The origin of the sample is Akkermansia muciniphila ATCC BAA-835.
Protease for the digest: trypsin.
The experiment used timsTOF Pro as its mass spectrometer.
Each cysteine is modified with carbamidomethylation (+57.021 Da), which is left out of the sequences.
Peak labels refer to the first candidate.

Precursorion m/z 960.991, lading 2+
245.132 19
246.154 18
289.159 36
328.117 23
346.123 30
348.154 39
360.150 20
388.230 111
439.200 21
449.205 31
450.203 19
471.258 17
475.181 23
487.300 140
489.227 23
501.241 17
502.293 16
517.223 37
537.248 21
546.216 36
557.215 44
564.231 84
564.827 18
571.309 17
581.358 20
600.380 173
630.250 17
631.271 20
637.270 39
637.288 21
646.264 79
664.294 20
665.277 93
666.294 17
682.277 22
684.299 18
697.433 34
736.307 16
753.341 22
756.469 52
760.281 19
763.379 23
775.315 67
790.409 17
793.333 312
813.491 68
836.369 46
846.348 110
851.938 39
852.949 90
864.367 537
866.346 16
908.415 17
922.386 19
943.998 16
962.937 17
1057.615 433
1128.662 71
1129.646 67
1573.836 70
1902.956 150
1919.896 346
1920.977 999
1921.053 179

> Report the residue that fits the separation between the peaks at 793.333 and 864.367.
Measured gap 71.034 versus residue mass 71.037: a match to alanine (A).

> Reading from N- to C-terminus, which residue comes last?
That is arginine (R).

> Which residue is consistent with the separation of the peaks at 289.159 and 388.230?
A gap of 99.071 fits valine (V), residue mass 99.068.

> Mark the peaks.
* 289.159 = y2 +NR
* 388.230 = y3 +V
* 487.300 = y4 +V
* 600.380 = y5 +I
* 756.469 = y7 +GV
* 813.491 = y8 +G
* 1057.615 = y10 +PF
* 1128.662 = y11 +A
* 564.827 = y11 2+
* 1573.836 = y15
* 851.938 = y16 2+ +E
* 348.154 = b3 +AFE
* 449.205 = b4 +T
* 564.231 = b5 +D
* 665.277 = b6 +T
* 793.333 = b7 +Q
* 864.367 = b8 +A
* 546.216 = b5-H2O
* 775.315 = b7-H2O
* 1920.977 = prec
* 346.123 = internal-ETD

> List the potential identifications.
AFETDTQAPFGGVIVVNR (0.99)

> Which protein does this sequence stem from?
Bifunctional purine biosynthesis protein PurH (purH, B2URE6), residues 290 to 307.

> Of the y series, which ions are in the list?
y2, y3, y4, y5, y7, y8, y10, y11, y15 and y16.